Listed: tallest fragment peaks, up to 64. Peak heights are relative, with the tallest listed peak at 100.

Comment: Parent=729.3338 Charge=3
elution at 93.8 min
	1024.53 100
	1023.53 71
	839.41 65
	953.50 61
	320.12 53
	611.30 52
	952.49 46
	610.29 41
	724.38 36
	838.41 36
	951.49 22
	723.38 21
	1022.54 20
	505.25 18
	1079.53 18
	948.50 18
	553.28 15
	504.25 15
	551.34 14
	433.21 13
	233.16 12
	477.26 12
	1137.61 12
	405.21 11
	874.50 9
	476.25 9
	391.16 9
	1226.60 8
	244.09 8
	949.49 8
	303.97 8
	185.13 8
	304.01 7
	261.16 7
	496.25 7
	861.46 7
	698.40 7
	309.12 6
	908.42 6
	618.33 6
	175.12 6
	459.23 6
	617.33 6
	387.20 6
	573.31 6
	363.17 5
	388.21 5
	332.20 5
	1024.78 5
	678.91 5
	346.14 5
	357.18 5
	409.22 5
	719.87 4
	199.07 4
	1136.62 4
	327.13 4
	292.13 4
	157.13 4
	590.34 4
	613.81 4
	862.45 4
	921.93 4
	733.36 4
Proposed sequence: ESQGNESDLFMSYFPHGLK
Assignment confidence: 0.90
Formula: C97H140N24O32S
Calculated monoisotopic mass: 2184.9786 Da
Mass error: +0.4 ppm
Explained intensity: 8%
Bonds covered: 6 of 18
Protein match: Macrophage-capping protein (CAPG, Q865V6)
Protein positions: 97-115
Organism: Bos taurus
Precursor neutral mass: 2184.980 Da
Stretches of unproven order: E1-L9, P15-K19
Annotated peaks:
m/z 199.07: b2-18
m/z 327.13: b3-18
m/z 551.34: y5
m/z 613.81: y10(2+)
m/z 698.40: y6
m/z 861.46: y7
m/z 948.50: y8
m/z 1079.53: y9
m/z 1226.60: y10
Likely also present: GDFIALDLGGSSFR, 2+, precursor 727.87. Ions: y1 175.12, b3 320.12, y3 409.22, b4 433.21, y4 496.25, b5 504.25, y6 610.29, y7 723.38, y8 838.41, y9 951.49

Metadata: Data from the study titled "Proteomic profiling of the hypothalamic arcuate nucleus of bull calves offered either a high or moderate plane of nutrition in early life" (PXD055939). In terms of species, the sample is from Bos taurus. Tissue homogenised with beads, protein extracted and digested with the PreOmics iST kit; peptides in 3% acetonitrile/0.1% formic acid analysed by label-free nanoLC-MS/MS on an M-Class UPLC coupled to a Q Exactive HF-X; MaxQuant/Andromeda search. Sample conditions: material: hypothalamic arcuate nucleus. The protease used was trypsin. These are HCD spectra.